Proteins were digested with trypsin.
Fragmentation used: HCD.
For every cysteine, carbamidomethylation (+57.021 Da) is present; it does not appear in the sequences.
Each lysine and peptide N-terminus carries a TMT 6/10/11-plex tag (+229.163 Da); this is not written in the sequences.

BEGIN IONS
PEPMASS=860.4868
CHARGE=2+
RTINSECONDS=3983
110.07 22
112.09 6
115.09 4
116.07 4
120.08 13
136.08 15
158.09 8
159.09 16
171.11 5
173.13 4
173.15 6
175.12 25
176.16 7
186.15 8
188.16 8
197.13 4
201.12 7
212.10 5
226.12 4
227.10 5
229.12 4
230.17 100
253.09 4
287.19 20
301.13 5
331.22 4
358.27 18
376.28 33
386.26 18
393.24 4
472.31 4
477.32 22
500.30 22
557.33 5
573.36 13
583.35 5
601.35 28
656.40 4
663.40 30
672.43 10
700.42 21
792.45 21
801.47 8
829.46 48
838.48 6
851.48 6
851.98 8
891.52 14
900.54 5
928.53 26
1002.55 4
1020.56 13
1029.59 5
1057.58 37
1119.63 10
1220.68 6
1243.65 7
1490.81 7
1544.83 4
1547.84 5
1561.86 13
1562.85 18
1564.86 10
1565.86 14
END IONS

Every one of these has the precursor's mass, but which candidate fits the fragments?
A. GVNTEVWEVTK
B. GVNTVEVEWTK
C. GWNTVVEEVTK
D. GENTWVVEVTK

It's B: GVNTVEVEWTK. Totals of matched b and y ions: 11 for A, 17 for B, 4 for C and 4 for D.

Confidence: high, 99%
Fragment matches: {"y1": 376.28, "y2": 477.32, "y3": 663.40, "y4": 792.45, "y5": 891.52, "y6": 1020.56, "y7": 1119.63, "y8": 1220.68, "b1": 287.19, "b2": 386.26, "b3": 500.30, "b4": 601.35, "b5": 700.42, "b6": 829.46, "b7": 928.53, "b8": 1057.58, "b9": 1243.65, "y6-H2O": 1002.55, "b4-H2O": 583.35, "a2": 358.27, "a3": 472.31, "a4": 573.36, "a5": 672.43, "a6": 801.47, "a7": 900.54, "a8": 1029.59, "precursor-H2O 2+": 851.48, "precursor-NH3 2+": 851.98, "int(TV-CO)": 173.13, "int(TV)": 201.12, "int(VE)": 229.12, "Imm-W": 159.09, "tag ion": 230.17}